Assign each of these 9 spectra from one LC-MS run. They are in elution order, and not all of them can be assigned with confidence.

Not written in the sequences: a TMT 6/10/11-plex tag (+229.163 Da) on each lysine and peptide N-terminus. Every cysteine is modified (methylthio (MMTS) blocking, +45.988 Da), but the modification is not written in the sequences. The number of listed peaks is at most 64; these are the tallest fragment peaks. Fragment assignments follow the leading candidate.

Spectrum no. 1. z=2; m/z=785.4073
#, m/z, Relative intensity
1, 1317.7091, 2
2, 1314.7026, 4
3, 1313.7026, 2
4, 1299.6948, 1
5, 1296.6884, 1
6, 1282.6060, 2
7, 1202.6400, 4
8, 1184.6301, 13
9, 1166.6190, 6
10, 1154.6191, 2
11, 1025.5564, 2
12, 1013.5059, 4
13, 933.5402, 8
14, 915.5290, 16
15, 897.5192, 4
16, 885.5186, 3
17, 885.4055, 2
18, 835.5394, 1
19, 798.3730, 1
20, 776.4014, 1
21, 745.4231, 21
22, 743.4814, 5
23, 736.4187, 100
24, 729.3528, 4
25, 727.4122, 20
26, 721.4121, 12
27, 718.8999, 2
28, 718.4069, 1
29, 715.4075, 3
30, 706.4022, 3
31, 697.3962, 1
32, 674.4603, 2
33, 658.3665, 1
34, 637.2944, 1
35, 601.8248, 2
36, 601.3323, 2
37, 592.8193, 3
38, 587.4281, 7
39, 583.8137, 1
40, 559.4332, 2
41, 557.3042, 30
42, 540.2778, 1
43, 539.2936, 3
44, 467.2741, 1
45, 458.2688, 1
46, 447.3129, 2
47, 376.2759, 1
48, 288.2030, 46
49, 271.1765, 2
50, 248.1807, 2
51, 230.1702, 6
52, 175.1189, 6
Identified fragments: y1 175.1189, cleaved tag 230.1702, y2-17 271.1765, y2 288.2030, b5-98^2 458.2688, y5-18 539.2936, y5-17 540.2778, y5 557.3042, a1 559.4332, b1 587.4281, b8-98^2 592.8193, b2 674.4603, y7 729.3528, p-98^2 736.4187, b3-98 743.4814, p-18^2 776.4014, y8-98 798.3730, y9-98 885.4055, b5-98 915.5290, b5 1013.5059, b8-98 1184.6301, b8 1282.6060
Peptide candidates:
- KSS(ph)GDGPDLR: 98%
Monoisotopic mass: 1568.7965 Da
Mass error: +2.2 ppm

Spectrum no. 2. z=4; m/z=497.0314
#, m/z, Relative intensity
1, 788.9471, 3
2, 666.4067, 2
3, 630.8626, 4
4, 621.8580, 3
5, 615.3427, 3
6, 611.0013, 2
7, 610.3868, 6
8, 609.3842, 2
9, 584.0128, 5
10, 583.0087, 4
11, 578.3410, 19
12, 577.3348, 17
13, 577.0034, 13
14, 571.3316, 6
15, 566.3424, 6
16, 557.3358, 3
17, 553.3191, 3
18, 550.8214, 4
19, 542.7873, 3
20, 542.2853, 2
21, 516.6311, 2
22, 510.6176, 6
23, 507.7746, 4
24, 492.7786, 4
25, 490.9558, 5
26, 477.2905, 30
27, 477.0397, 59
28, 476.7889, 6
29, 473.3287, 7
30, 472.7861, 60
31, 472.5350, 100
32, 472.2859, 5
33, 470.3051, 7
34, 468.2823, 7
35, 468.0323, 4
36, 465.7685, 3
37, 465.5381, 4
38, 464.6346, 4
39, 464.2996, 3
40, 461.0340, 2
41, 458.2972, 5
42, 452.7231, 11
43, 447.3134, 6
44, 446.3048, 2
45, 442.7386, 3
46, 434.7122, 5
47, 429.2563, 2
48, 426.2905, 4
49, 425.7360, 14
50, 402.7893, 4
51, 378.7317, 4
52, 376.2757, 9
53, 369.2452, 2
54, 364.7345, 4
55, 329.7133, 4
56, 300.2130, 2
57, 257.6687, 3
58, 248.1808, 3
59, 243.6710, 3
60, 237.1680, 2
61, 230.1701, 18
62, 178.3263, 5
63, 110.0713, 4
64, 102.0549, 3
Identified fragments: imm E 102.0549, cleaved tag 230.1701, b2^2 257.6687, y1 376.2757, b4^2 378.7317, y3^2 402.7893, y2 447.3134, p-98^4 472.5350, p-98^4+i 472.7861, p-17^4 492.7786, b6^2 507.7746, b7-98^2 542.2853, b7-98^2+i 542.7873, y6-98^2 566.3424, b3-17 610.3868, y7-98^2 630.8626
Peptide candidates:
- RQLEEES(ph)KAK: 99%
Monoisotopic mass: 1984.0963 Da
Mass error: +0.1 ppm

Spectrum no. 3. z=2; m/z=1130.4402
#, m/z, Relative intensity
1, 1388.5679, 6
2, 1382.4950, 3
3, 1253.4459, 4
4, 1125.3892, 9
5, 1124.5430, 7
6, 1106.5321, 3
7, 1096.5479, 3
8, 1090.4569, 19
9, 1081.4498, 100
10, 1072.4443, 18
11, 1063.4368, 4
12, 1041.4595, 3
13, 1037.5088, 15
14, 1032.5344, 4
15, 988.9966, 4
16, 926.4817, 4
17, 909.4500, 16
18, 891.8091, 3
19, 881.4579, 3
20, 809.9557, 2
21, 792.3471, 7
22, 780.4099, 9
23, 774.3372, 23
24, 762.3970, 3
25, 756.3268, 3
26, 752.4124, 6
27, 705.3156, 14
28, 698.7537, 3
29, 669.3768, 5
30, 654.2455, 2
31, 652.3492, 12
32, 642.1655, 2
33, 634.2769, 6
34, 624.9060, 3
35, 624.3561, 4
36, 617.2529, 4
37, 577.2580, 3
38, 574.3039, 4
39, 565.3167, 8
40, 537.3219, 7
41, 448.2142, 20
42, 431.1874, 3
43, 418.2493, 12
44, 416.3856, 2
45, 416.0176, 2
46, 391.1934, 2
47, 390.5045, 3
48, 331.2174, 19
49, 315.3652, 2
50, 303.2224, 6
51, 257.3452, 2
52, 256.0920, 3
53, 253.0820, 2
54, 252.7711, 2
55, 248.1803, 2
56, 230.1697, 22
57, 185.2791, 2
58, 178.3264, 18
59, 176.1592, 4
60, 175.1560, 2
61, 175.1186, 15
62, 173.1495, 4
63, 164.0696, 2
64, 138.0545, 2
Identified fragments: y1 175.1186, cleaved tag 230.1697, a1 303.2224, b1 331.2174, y3 391.1934, b2 418.2493, y4-17 431.1874, y4 448.2142, a3 537.3219, b3 565.3167, y5 577.2580, y6-17 617.2529, a4 624.3561, y6 634.2769, b4 652.3492, y7 705.3156, a5 752.4124, b5-18 762.3970, y8-98 774.3372, b5 780.4099, a6 881.4579, b6 909.4500, b7 1037.5088, p-98^2 1081.4498, a8 1096.5479, b8-18 1106.5321, b8 1124.5430, y11-98 1125.3892, y12-98 1253.4459, y13-98 1382.4950, b10 1388.5679
Peptide candidates:
- TSFSQEQSCDS(ph)AGEGSER: 98%
Monoisotopic mass: 2258.8660 Da
Mass error: -0.1 ppm

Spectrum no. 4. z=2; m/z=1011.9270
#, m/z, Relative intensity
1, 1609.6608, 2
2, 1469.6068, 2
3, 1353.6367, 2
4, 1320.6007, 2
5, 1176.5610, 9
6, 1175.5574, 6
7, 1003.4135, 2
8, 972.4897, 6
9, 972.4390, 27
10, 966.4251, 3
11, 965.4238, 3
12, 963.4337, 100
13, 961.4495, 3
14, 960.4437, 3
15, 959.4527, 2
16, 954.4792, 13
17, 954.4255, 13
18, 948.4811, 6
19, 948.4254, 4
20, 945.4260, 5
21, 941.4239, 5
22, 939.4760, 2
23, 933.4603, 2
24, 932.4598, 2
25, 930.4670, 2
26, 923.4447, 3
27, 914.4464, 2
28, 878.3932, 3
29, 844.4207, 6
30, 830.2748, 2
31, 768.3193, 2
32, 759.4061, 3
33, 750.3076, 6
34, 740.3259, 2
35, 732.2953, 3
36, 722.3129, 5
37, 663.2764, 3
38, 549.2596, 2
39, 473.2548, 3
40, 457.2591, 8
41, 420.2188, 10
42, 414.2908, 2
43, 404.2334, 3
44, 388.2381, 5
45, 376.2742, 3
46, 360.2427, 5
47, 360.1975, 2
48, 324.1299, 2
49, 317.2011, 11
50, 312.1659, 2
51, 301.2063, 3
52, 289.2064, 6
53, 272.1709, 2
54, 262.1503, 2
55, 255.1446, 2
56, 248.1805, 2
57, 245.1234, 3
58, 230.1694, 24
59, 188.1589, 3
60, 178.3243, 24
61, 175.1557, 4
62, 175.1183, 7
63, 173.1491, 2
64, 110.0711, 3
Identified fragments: y1 175.1183, cleaved tag 230.1694, y2-17 245.1234, y2 262.1503, a1 289.2064, b1 317.2011, a2 360.2427, b2 388.2381, y4 420.2188, b3-98 457.2591, y5 549.2596, b5-98 663.2764, b6-98 750.3076, b6-18 830.2748, y9 878.3932, b8-98 960.4437, b8-98+i 961.4495, y10 965.4238, y10+i 966.4251, p-17^2 1003.4135, y12 1175.5574, y12+i 1176.5610
Peptide candidates:
- SAS(ph)CGSPLSGNTGEGTSR: 85%
- SASCGS(ph)PLSGNTGEGTSR: 10%
Monoisotopic mass: 2021.8387 Da
Mass error: +0.4 ppm

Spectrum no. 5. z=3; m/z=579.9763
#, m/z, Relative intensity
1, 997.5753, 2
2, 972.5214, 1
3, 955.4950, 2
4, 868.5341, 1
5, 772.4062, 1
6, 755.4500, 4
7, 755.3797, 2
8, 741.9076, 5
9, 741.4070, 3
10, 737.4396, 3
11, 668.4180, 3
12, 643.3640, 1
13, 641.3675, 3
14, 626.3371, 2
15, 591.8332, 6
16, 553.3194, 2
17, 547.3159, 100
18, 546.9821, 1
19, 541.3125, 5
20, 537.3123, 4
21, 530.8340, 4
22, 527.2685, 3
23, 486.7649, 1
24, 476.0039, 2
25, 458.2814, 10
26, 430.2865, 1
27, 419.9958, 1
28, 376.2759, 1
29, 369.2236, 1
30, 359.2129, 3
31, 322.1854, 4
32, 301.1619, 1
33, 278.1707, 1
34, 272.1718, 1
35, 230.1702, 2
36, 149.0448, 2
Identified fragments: cleaved tag 230.1702, y3-98 301.1619, y6-98^2 322.1854, b1 359.2129, a2 430.2865, b2 458.2814, y9-98^2 486.7649, p-98^3 547.3159, y11-98^2 591.8332, y12-98^2 641.3675, y6-98 643.3640, b4 668.4180, b5-18 737.4396, b5 755.4500, y7-98 772.4062, b6 868.5341, y9-98 972.5214, b7 997.5753
Peptide candidates:
- EVPISLEVSRGS(ph)R: 70%
- EVPISLEVS(ph)RGSR: 30%

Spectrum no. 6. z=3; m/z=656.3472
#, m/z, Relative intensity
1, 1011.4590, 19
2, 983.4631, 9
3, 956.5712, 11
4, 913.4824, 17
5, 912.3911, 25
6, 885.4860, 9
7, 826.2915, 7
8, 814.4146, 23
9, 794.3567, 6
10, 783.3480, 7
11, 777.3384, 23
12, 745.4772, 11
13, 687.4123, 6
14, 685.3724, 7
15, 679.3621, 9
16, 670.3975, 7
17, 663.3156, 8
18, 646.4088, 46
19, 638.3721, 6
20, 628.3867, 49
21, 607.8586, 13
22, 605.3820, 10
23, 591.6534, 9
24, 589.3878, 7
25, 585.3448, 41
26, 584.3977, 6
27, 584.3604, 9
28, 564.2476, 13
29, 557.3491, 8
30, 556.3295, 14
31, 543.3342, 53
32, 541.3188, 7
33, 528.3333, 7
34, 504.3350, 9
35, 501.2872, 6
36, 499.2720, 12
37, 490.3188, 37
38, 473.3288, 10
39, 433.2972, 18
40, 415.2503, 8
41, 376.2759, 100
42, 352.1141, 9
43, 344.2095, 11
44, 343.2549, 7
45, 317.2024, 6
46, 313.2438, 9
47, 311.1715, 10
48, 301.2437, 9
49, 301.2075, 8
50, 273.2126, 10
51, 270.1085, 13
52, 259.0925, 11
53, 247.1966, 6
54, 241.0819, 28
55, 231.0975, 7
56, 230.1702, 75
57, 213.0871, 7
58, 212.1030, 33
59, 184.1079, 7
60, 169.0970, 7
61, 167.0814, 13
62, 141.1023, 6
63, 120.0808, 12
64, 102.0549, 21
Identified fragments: imm E 102.0549, cleaved tag 230.1702, int. VPN 311.1715, b1 317.2024, y1 376.2759, y2 490.3188, b4-98 556.3295, y3 589.3878, y4 646.4088, b5-98 685.3724, y5 745.4772, b5 783.3480, b6-98 814.4146, b6 912.3911, b7-98 913.4824, y7 956.5712, a7 983.4631, b7 1011.4590
Peptide candidates:
- SGS(ph)LEEVPNVGVNK: 98%
Monoisotopic mass: 1966.0178 Da
Mass error: +1.0 ppm

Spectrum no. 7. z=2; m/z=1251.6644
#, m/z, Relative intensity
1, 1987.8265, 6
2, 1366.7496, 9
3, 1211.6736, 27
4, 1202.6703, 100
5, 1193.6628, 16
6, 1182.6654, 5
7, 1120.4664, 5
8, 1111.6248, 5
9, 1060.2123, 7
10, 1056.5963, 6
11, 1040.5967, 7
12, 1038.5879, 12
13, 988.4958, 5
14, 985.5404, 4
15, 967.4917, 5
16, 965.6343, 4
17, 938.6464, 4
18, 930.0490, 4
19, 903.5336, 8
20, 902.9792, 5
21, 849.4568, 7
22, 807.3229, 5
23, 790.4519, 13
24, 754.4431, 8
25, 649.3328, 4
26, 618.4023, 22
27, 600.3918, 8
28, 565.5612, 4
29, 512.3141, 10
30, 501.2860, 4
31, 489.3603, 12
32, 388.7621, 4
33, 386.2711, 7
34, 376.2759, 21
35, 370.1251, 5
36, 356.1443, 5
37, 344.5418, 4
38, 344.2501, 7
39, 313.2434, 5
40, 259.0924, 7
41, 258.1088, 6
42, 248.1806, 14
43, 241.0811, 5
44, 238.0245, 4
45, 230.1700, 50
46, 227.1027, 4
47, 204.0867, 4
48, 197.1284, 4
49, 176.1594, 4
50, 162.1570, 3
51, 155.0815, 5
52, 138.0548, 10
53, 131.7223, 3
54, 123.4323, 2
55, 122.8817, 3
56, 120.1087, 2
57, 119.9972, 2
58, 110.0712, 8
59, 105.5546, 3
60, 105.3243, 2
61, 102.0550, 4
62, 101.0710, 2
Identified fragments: imm E 102.0550, imm H 110.0712, cleaved tag 230.1700, y1 376.2759, b1 386.2711, y2 489.3603, b3-98 512.3141, y3-18 600.3918, y3 618.4023, b5-98 754.4431, y5 790.4519, y6 903.5336, b8-98 1038.5879, y7 1040.5967, y8 1111.6248, y9 1182.6654, p-98^2 1202.6703, y11 1366.7496
Peptide candidates:
- RGS(ph)LELGNPSAAHLGDELK: 98%
Monoisotopic mass: 2501.3045 Da
Mass error: +3.9 ppm

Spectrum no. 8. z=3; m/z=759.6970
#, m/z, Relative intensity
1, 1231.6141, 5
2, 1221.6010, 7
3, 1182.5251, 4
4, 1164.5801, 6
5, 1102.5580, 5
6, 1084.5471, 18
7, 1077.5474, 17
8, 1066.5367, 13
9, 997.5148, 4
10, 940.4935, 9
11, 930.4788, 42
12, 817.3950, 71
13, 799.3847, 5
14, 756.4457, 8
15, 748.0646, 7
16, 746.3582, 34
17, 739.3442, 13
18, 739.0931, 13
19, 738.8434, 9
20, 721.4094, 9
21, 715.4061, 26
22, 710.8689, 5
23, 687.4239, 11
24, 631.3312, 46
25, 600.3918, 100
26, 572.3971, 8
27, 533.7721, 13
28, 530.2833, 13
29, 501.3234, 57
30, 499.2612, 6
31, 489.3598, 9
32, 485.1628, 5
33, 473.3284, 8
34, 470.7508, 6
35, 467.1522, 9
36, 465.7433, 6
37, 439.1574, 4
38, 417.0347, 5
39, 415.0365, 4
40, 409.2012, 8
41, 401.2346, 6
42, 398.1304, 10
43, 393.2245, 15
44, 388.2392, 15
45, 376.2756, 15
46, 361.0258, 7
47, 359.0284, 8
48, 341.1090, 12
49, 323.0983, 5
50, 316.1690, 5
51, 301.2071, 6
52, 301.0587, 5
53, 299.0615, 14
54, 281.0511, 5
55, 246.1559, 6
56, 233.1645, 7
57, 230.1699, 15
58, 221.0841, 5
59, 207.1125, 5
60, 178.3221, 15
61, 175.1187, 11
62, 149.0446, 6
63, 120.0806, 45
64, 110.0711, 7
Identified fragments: imm H 110.0711, imm F 120.0806, y1 175.1187, cleaved tag 230.1699, y2 246.1559, b1 301.2071, y5^2 316.1690, b2 388.2392, y3 393.2245, y7^2 409.2012, y8^2 465.7433, a3 473.3284, b3 501.3234, y4 530.2833, a4 572.3971, b4 600.3918, y5 631.3312, b5 687.4239, y6 746.3582, b6-98 756.4457, y7-18 799.3847, y7 817.3950, y8 930.4788, y9 1077.5474, b10-98 1102.5580, y10 1164.5801, b10-18 1182.5251, y11 1221.6010
Peptide candidates:
- ASLVSS(ph)SDGSFLADTHFAR: 65%
- ASLVSSS(ph)DGSFLADTHFAR: 30%

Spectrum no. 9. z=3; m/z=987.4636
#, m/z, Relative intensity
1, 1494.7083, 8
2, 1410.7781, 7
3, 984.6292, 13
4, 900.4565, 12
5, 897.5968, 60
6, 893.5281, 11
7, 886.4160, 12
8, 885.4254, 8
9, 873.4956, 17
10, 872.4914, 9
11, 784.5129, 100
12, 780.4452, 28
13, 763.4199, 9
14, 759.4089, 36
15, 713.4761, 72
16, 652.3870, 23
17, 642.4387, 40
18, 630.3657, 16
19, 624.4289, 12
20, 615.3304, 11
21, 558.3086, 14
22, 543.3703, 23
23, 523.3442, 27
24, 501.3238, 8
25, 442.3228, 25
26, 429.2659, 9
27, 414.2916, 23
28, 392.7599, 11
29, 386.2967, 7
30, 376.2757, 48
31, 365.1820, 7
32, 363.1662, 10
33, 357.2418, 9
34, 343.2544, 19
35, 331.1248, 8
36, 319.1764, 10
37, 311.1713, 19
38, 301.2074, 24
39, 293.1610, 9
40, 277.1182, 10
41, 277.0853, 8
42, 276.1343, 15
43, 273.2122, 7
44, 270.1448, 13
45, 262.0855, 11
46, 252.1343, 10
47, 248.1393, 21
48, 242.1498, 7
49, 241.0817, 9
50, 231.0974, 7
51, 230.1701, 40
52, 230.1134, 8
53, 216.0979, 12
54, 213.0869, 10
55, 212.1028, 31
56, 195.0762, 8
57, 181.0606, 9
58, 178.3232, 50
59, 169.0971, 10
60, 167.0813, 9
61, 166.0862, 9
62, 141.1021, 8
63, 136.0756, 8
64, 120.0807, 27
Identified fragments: imm F 120.0807, y1 166.0862, cleaved tag 230.1701, int. VAA 242.1498, y2-18 277.1182, int. PNV 311.1713, int. SQD 331.1248, b1 343.2544, b2 442.3228, b3 543.3703, b4-18 624.4289, b4 642.4387, b5 713.4761, b6 784.5129, b7 897.5968, b8 984.6292, b12-18 1410.7781
Peptide candidates:
- IVTVAAISQDSNPAT(ph)PNVSTNM(ox)EEF: 55%
- IVTVAAISQDSNPATPNVS(ph)TNM(ox)EEF: 15%
- IVTVAAISQDS(ph)NPATPNVSTNM(ox)EEF: 10%
- IVTVAAISQDSNPATPNVST(ph)NM(ox)EEF: 10%

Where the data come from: Taxonomy: Mus musculus. Sample conditions: strain: C57BL/6J; material: quadriceps muscle; extract: TiO2 phosphopeptide enrichment (acetyl-lysine flow-through); sex: male; mixed groups: young, aged, aged + Corylin, pooled reference. Enzyme used for proteolysis: trypsin. The peptides were measured on Orbitrap Fusion Lumos.